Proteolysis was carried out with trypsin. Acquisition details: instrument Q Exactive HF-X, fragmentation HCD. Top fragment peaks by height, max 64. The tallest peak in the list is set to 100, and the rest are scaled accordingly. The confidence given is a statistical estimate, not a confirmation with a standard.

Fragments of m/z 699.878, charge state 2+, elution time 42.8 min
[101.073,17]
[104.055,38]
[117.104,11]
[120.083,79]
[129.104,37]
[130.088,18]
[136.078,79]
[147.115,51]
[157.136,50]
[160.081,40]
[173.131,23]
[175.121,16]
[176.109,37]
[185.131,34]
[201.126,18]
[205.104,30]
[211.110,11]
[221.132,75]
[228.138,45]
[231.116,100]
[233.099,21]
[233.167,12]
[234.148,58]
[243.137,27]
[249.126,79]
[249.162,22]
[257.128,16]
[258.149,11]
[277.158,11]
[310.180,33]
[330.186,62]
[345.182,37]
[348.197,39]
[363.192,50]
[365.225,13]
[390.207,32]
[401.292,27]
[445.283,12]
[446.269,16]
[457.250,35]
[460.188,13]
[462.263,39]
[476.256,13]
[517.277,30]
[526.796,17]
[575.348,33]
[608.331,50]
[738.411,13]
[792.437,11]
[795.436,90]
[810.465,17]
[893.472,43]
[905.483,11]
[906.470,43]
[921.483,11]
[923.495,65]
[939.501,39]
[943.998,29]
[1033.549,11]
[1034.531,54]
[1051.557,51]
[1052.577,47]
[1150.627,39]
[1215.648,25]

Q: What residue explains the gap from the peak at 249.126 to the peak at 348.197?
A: The separation is 99.071, consistent with valine (V) at residue mass 99.068.

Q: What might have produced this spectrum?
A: FTVQQGYLVESK
How sure: 99%

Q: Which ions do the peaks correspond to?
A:
101.073	imm. Q
120.083	imm. F
129.104	y1-H2O
130.088	y1-NH3
136.078	imm. Y
147.115	y1
173.131	internal TV-CO
201.126	internal TV
221.132	a2
228.138	internal VQ
231.116	b2-H2O
234.148	y2
249.126	b2
249.162	internal YL-CO
257.128	internal QQ
277.158	internal YL
330.186	b3-H2O
345.182	y3-H2O
348.197	b3
363.192	y3
457.250	internal TVQQ
462.263	y4
476.256	b4
517.277	y9-H2O++
575.348	y5
738.411	y6
795.436	y7
905.483	y8-H2O
906.470	y8-NH3
923.495	y8
1033.549	y9-H2O
1034.531	y9-NH3
1051.557	y9
1150.627	y10

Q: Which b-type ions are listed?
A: b2, b3 and b4.